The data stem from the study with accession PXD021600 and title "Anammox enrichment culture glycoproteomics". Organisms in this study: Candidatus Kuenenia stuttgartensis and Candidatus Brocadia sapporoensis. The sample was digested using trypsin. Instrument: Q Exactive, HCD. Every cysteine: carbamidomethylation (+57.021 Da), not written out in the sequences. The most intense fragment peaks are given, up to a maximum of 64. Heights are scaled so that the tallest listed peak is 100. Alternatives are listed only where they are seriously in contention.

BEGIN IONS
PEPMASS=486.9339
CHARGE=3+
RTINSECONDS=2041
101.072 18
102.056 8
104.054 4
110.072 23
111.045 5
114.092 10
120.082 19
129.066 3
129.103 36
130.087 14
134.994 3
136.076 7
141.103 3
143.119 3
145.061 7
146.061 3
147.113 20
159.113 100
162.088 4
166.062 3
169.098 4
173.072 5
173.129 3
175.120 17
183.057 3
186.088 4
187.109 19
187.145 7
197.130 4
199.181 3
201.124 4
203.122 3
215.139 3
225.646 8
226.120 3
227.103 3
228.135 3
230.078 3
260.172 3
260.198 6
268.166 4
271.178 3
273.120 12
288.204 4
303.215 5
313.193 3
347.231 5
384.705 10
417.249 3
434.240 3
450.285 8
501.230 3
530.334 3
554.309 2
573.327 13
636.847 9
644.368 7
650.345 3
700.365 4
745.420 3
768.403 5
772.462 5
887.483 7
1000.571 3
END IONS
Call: SVSGQLDKAPESIK
Match probability: 99%
Mods: none
Calculated mass: 1457.7726 Da
Error: +5.0 ppm
Explained intensity: 58%
Backbone bonds with an ion: 9 of 13
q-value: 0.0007
Source protein: Similar to catabolite gene activator (CAMP receptor protein, cAMP-regulatory protein) (crp, Q1PVG3)
Organism: Kuenenia stuttgartiensis
Order taken from the database: S1-V2, S3-Q5, P10-E11
Peak labels: a2 = 159.113, y1-H2O = 129.103, y1 = 147.113, b2 = 187.109, immonium Q = 101.072, y1-NH3 = 130.087, y5 = 573.327, int SGQ = 273.120, y12++ = 636.847, immonium E = 102.056, y6 = 644.368, y8 = 887.483, int SG = 145.061, y2 = 260.198, y3 = 347.231, y7 = 772.462, int SI = 201.124, int GQ = 186.088, b2-H2O = 169.098, int PE = 227.103, int SI-CO = 173.129, y9 = 1000.571